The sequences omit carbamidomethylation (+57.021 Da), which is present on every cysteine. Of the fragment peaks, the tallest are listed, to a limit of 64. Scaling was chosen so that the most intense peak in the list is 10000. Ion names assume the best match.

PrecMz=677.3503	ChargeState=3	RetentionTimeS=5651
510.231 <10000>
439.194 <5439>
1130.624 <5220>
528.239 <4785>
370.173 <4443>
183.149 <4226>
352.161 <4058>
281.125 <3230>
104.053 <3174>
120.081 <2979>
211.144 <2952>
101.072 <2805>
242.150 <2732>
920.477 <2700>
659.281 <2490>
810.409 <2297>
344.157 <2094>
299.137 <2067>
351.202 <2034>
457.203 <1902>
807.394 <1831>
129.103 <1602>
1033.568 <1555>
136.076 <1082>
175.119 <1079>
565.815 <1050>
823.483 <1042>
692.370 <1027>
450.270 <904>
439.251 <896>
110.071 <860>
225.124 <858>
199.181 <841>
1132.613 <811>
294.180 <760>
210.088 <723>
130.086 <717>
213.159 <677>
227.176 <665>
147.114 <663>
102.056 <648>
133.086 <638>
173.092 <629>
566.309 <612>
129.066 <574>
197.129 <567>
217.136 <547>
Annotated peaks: 510.23 = b7-H2O, 439.19 = b6-H2O, 1130.62 = y10, 528.24 = b7, 370.17 = b5, 183.15 = internal PL-CO, 352.16 = b5-H2O, 281.13 = b4-H2O, 104.05 = M immonium, 120.08 = F immonium, 211.14 = internal PL, 101.07 = Q immonium, 242.15 = internal LQ, 920.48 = y8, 659.28 = b8, 299.14 = b4, 351.20 = y3, 457.20 = b6, 807.39 = y7, 129.10 = y1-H2O, 1033.57 = y9, 565.82 = y10^2+, 692.37 = y6, 450.27 = y4, 439.25 = internal PLLD, 199.18 = internal LL-CO, 294.18 = y2, 130.09 = y1-NH3, 227.18 = internal LL, 147.11 = y1
Suggested sequence: (+26.02)-AGGSASAMLQPLLDNQVGFK - highly likely
PTMs: an acetaldehyde adduct on the N-terminus; Share of listed intensity explained: 84%; Bonds covered: 14 of 19; Protein's organism: Homo sapiens; Precursor neutral mass: 2029.029 Da; Residues whose order the peaks leave open: A1-S4, L9-Q10, N15-Q16

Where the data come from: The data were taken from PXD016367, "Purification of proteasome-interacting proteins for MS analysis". Organism: Homo sapiens. Formaldehyde cross-linking, lysis with bortezomib, anti-FLAG agarose pull-down, 3xFLAG peptide elution, decrosslinking in LDS buffer, short SDS-PAGE, in-gel trypsin digestion, LC-MS/MS on Q Exactive. Experimental condition: strain: HCT116; material: cells; genotype: PSMD6-EGFP-3xFLAG knock-in (homozygous); treatment: formaldehyde cross-linking 0.2%; extract: anti-FLAG pull-down, FLAG peptide elution. Proteins were proteolysed with trypsin. The measurements used Q Exactive as the mass spectrometer and HCD for fragmentation.